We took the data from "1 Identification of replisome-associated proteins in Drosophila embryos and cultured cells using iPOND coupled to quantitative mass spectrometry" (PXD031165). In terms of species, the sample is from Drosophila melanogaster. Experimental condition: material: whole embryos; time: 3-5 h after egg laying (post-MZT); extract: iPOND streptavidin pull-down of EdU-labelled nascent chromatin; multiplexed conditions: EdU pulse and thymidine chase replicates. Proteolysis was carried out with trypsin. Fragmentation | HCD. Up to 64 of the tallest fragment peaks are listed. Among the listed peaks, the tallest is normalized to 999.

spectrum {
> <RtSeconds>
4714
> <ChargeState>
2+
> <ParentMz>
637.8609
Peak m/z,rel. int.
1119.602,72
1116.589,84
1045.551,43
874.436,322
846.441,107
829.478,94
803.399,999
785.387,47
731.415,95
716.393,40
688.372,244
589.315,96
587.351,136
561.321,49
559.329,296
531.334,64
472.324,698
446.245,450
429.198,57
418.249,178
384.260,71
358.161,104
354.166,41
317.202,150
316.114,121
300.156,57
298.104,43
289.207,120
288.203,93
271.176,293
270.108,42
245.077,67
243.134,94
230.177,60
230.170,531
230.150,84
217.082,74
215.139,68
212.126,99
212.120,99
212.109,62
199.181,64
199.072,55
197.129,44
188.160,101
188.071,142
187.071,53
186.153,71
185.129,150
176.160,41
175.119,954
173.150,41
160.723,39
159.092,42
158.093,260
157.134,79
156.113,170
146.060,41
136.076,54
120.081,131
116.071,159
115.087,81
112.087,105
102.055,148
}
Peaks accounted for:
- 803.399: b5
- 175.119: y1
- 472.324: y4
- 230.170: whole tag
- 446.245: b2
- 874.436: b6
- 559.329: b3
- 271.176: y2-NH3
- 158.093: y1-NH3
- 688.372: b4
- 418.249: a2
- 185.129: internal AL
- 317.202: b1
- 102.055: E immonium
- 587.351: y5
- 316.114: internal EDA
- 289.207: a1
- 846.441: a6
- 112.087: R-NH3 immonium
- 358.161: internal LED
- 829.478: y7
- 243.134: internal EL
- 288.203: y2
- 157.134: internal AL-CO
- 217.082: internal ED-CO
- 384.260: y3-NH3
- 215.139: internal EL-CO
- 245.077: internal ED
- 531.334: a3
- 300.156: internal DAL
- 429.198: internal LEDA
- 187.071: internal DA
- 785.387: b5-H2O
- 298.104: internal EDA-H2O
- 716.393: y6
Proposed sequence: (+229.16)-SELEDALLR
Posterior probability: 99%
Formula: C52[13C]4H96N13[15N]O19; Monoisotopic mass: 1273.7081 Da; Error: -0.6 ppm; Intensity explained: 77%; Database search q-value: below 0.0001; Protein's organism: Drosophila melanogaster; Precursor neutral mass: 1273.707 Da; Residues the ladder does not order: none